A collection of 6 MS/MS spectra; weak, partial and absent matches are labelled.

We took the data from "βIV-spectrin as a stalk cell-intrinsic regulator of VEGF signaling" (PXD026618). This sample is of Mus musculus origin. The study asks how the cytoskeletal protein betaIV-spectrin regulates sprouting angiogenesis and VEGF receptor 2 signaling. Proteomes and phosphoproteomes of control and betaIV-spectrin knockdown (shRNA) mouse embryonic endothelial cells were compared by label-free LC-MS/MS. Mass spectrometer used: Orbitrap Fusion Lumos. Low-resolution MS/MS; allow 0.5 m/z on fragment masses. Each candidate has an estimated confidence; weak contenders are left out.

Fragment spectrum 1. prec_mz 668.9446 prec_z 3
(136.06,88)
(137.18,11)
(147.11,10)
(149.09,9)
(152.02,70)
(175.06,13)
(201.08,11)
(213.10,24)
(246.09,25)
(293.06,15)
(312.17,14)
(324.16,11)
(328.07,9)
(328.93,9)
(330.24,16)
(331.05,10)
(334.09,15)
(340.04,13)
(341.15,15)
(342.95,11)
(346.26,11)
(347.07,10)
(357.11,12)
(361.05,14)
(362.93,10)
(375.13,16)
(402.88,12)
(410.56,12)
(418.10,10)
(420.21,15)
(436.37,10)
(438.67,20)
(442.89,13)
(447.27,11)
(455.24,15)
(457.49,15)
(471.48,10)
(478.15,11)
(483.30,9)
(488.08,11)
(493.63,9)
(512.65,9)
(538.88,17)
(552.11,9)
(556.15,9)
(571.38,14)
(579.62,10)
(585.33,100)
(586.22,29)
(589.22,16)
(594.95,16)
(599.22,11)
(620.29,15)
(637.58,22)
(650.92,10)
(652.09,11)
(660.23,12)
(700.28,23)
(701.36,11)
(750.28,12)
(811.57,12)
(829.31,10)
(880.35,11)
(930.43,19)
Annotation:
175.06,y1 +R
246.09,y2 +A
375.13,y3 +E
585.33,y5 +PL
700.28,y6 +D
829.31,y7 +E
930.43,y8 +T
880.35,b16 2+
357.11,y3-H2O
586.22,y5 isotope
701.36,y6 isotope
Peptide matches: {"SS[Phospho]GSLS[Phospho]PGLETEDPLEAR": "30%", "S[Phospho]SGSLS[Phospho]PGLETEDPLEAR": "30%", "SSGS[Phospho]LS[Phospho]PGLETEDPLEAR": "20%", "something else": "20%"}

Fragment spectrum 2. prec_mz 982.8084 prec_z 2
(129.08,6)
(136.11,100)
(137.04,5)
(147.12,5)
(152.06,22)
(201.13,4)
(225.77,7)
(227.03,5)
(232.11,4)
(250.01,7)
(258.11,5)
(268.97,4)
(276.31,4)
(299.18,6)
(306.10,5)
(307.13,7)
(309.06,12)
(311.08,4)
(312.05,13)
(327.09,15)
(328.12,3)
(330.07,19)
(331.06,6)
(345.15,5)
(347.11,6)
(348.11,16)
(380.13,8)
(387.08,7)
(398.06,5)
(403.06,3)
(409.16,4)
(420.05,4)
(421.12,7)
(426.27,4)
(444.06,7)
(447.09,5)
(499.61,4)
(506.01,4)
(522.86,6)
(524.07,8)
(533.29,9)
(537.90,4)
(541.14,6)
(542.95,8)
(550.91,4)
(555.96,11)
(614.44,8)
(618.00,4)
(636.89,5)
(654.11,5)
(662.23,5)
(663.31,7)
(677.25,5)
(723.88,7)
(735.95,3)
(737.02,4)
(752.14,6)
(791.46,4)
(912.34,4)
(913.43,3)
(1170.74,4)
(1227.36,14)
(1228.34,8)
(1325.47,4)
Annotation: no ion series assigned
Peptide matches: not identified

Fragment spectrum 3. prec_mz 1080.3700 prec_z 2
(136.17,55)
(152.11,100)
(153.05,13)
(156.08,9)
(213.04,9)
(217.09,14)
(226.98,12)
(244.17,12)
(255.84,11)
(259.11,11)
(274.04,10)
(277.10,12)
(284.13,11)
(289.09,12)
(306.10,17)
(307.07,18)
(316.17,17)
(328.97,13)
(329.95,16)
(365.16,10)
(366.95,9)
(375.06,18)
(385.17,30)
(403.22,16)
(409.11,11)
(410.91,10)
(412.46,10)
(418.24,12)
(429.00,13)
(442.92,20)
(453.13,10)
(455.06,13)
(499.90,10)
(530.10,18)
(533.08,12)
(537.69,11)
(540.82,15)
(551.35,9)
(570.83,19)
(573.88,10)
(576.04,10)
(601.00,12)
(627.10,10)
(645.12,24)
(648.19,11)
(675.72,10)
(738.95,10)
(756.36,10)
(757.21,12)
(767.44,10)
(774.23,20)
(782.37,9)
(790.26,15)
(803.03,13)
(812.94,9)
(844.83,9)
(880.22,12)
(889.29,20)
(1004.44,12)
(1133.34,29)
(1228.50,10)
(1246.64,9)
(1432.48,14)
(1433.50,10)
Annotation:
289.09,y2 +NR
418.24,y3 +E
576.04,y5 +GT
136.17,y2-H2O 2+
774.23,y7-H3PO4
889.29,y8-H3PO4
1004.44,y9-H3PO4
1133.34,y10-H3PO4
1246.64,y11-H3PO4
1432.48,y13-H3PO4
217.09,b2-H3PO4
274.04,b3-H3PO4
403.22,b4-H3PO4
1433.50,y13-H3PO4 isotope
Peptide matches: {"FS[Phospho]GEEGEIEDDES[Phospho]GTENR": "90%", "FS[Phospho]GEEGEIEDDESGT[Phospho]ENR": "10%"}
Mods: phosphorylation on S2 and phosphorylation on S13; Error: +0.1 ppm

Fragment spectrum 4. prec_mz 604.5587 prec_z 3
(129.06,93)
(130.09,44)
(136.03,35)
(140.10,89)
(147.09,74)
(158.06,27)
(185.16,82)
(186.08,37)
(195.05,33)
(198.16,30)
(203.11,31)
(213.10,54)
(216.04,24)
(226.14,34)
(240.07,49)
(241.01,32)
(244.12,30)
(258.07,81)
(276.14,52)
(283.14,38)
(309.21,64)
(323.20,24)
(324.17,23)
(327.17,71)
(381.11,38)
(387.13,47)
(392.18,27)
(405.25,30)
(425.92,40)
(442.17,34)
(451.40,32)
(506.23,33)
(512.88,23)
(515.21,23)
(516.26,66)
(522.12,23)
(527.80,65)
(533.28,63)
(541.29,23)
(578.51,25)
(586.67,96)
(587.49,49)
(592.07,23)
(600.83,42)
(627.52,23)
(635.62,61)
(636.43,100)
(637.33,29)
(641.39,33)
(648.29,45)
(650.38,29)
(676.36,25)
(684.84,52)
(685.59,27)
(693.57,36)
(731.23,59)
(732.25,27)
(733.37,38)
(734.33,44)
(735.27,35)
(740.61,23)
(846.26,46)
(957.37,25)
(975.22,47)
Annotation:
147.09,y1 +K
276.14,y2 +E
405.25,y3 +E
533.28,y4 +Q
648.29,y5 +D
684.84,y10 2+
734.33,y11 2+ +V
129.06,y1-H2O
515.21,y4-H2O
731.23,y6-H3PO4
641.39,b6-H3PO4
203.11,a2
732.25,y6-H3PO4 isotope
Peptide matches: {"ETNVS[Phospho]KEDT[Phospho]DQEEK": "98%"}
Mods: phosphorylation on S5 and phosphorylation on T9; Error: -0.2 ppm

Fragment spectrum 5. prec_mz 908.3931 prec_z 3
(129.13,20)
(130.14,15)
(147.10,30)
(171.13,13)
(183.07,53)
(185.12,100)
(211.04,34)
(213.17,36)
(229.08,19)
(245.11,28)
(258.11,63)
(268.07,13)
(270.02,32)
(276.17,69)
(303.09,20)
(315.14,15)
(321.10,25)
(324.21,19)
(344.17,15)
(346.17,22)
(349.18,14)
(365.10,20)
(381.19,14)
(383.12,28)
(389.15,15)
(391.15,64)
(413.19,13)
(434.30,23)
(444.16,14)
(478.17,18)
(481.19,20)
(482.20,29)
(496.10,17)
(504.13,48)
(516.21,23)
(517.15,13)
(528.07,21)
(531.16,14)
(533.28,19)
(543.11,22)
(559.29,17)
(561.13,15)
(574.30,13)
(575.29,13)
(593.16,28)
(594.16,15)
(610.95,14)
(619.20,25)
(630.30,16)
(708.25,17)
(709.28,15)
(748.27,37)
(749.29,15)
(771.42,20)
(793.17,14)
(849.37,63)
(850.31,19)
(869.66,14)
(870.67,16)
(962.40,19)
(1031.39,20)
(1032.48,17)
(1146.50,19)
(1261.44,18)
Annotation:
147.10,y1 +K
276.17,y2 +E
391.15,y3 +D
504.13,y4 +I
619.20,y5 +D
748.27,y6 +E
849.37,y7 +T
962.40,y8 +L
213.17,b2 +LV
270.02,b3 +G
561.13,b6 +SGF
771.42,b8 +PL
258.11,y2-H2O
1031.39,y9-H3PO4
516.21,y9-H3PO4 2+
1146.50,y10-H3PO4
1261.44,y11-H3PO4
185.12,a2
533.28,a6
630.30,a7
749.29,y6 isotope
850.31,y7 isotope
Peptide matches: {"LVGSGFPLPTS[Phospho]DLDDS[Phospho]LTEDIDEK": "60%", "LVGSGFPLPT[Phospho]SDLDDS[Phospho]LTEDIDEK": "35%"}

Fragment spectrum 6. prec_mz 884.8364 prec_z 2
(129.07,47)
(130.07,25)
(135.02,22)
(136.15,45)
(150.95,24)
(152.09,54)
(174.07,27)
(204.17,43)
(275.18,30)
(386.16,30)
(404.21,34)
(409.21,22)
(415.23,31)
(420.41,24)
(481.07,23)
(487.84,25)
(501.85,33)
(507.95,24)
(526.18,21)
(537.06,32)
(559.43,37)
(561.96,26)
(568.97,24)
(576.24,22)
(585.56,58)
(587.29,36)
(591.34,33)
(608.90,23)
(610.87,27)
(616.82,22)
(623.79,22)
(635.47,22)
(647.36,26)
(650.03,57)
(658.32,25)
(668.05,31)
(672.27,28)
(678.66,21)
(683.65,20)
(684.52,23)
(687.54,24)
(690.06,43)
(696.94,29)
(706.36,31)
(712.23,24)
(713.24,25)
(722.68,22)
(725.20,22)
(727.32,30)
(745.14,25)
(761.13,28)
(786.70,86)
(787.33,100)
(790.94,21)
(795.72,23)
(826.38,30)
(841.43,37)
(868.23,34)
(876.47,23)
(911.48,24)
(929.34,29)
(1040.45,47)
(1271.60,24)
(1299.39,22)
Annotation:
204.17,y2 +GK
275.18,y3 +A
404.21,y4 +E
415.23,y7 2+ +S[Phospho]EE
587.29,b5
658.32,b6 +A
727.32,b7-H3PO4
129.07,a1 or y1-H2O
Peptide matches: {"RETTVAS[Phospho]DS[Phospho]EEEAGK": "99%"}
Mods: phosphorylation on S7 and phosphorylation on S9; Error: -1.1 ppm